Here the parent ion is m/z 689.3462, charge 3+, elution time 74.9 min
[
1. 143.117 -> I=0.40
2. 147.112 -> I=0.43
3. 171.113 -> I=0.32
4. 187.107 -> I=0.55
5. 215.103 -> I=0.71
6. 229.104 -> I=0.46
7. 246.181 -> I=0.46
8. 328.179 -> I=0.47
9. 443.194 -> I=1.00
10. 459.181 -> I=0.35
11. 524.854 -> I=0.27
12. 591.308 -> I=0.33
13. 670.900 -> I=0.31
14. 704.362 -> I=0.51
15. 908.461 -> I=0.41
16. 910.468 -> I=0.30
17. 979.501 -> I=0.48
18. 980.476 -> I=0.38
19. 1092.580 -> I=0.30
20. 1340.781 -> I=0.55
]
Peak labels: [(143.12, "a2"), (147.11, "y1"), (171.11, "b2"), (246.18, "y2"), (443.19, "internal PMVD"), (591.31, "y5"), (908.46, "y8"), (910.47, "b10-CH4SO"), (979.50, "y9"), (1092.58, "y10")]
Possible peptides:
#1 GLVESM[Oxidation]ANGVLAGYPMVDVK	90%
Calculated monoisotopic mass: 2065.0224 Da
Matched intensity: 49%
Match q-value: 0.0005
Species: Streptococcus pneumoniae

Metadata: Species in the dataset: Streptococcus pneumoniae TIGR4 and Streptococcus pneumoniae D39. Sample details: strain: TIGR4; genotype: wild type; material: cell lysate; extract: size-exclusion fractions 4-5, >10 kDa, SDS-PAGE band. Peptides were produced with trypsin as the protease. Which instrument? Q Exactive HF.